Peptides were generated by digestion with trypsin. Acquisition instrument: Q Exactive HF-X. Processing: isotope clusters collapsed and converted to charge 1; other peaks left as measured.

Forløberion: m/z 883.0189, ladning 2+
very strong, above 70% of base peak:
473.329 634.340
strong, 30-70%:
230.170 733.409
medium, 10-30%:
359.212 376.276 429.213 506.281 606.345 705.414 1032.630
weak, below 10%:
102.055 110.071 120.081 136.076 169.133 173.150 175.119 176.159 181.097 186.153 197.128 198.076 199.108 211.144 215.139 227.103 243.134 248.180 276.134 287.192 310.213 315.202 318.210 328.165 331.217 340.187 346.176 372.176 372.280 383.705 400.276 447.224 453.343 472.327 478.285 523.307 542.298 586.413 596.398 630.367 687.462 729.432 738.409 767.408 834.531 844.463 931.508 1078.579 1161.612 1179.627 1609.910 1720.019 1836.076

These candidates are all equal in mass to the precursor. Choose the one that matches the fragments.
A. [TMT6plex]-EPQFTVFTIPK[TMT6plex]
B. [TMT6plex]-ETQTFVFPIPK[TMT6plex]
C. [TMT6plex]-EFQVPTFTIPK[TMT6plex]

Candidate C, [TMT6plex]-EFQVPTFTIPK[TMT6plex]. b and y ion matches: 9 for A, 5 for B and 13 for C.

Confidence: 0.99
Peak labels:
- y1, 376.276
- y2, 473.329
- y3, 586.413
- y4, 687.462
- y5, 834.531
- y7, 1032.630
- b1, 359.212
- b2, 506.281
- b3, 634.340
- b4, 733.409
- b6, 931.508
- b7, 1078.579
- b8, 1179.627
- b8-18, 1161.612
- a1, 331.217
- a2, 478.285
- a3, 606.345
- a4, 705.414
- int VP-28, 169.133
- int PT-18, 181.097
- int VP, 197.128
- int PT, 199.108
- int IP, 211.144
- int TI, 215.139
- int FQ, 276.134
- int PTF-18, 328.165
- int PTF, 346.176
- int PTFT, 447.224
- immonium E, 102.055
- immonium F, 120.081
- tag ion, 230.170